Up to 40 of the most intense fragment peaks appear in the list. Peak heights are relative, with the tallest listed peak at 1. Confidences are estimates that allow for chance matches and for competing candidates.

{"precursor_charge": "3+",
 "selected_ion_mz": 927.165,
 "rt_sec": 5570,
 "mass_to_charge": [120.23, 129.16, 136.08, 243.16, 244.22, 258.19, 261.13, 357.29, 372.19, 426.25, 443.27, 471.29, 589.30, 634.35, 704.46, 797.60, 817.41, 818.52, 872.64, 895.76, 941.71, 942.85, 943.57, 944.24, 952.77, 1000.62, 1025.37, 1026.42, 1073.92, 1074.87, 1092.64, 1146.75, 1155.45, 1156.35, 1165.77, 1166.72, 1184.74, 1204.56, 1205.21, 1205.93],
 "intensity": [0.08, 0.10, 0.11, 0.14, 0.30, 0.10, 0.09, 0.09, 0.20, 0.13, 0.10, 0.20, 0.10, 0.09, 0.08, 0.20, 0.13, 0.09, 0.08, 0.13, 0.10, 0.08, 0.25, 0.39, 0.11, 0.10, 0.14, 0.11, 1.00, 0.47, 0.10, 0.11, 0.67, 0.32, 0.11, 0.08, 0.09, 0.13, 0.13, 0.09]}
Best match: GGQEVYPYPSPLHAVALQSPLFALPK
Conf.: 90%
Mods: none; Chemical formula: C132H199N31O35; Matched intensity: 55%; Organism: Mus musculus; Order taken from the database: G1-Q3, P9-V15, A16-L17, S19-A23, P25-K26
Marked peaks: [(244.22, "y2"), (357.29, "y3"), (872.64, "y8"), (1000.62, "y9"), (1184.74, "y11"), (943.57, "y18++"), (1025.37, "y19++"), (1073.92, "y20++"), (1155.45, "y21++"), (1204.56, "y22++"), (243.16, "b3"), (372.19, "b4"), (471.29, "b5"), (634.35, "b6"), (129.16, "y1-H2O"), (704.46, "b13-H2O++"), (443.27, "a5"), (120.23, "imm F"), (136.08, "imm Y")]

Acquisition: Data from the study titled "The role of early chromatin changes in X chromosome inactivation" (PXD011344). organism=Mus musculus. For digestion, trypsin was used. Peptides were fragmented with HCD and the spectra were recorded on Orbitrap Fusion. Fragment masses are of low resolution, good to about 0.5 m/z.